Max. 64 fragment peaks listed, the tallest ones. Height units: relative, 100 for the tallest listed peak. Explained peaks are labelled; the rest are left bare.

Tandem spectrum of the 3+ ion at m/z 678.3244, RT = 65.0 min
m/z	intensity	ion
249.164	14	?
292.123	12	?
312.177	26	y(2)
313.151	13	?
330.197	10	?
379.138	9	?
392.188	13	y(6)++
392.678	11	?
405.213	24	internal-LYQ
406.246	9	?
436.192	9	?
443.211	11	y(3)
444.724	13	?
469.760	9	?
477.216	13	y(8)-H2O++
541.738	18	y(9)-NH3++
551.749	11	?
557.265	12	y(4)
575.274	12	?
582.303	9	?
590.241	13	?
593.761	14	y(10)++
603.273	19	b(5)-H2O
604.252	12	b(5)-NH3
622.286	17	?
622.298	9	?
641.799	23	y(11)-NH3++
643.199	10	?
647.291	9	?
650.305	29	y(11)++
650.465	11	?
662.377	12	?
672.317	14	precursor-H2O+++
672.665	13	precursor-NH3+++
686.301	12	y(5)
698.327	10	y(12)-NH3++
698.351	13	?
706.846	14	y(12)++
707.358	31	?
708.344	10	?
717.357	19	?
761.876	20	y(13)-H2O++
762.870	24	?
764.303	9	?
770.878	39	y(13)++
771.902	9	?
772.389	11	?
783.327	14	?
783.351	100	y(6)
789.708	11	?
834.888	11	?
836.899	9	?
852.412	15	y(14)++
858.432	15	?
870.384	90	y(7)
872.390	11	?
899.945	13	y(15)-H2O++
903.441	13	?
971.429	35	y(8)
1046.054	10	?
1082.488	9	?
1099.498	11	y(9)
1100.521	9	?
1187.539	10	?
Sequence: ESLYQLLSQTSPENMHR 99%
Mods: none; Monoisotopic mass: 2031.9684 Da; Error: -8.4 ppm; Explained intensity: 56%; Bonds covered: 13 of 16; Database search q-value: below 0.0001; From protein: [F-actin]-monooxygenase MICAL1 (MICAL1, Q8TDZ2); Protein's organism: Homo sapiens; Neutral mass: 2031.951 Da; Residues whose order the peaks leave open: E1-L3, H16-R17

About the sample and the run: In terms of species, the sample is from Homo sapiens. Sample conditions: material: esophagogastric junction tissue. The digestion used trypsin. Spectra from autoflex.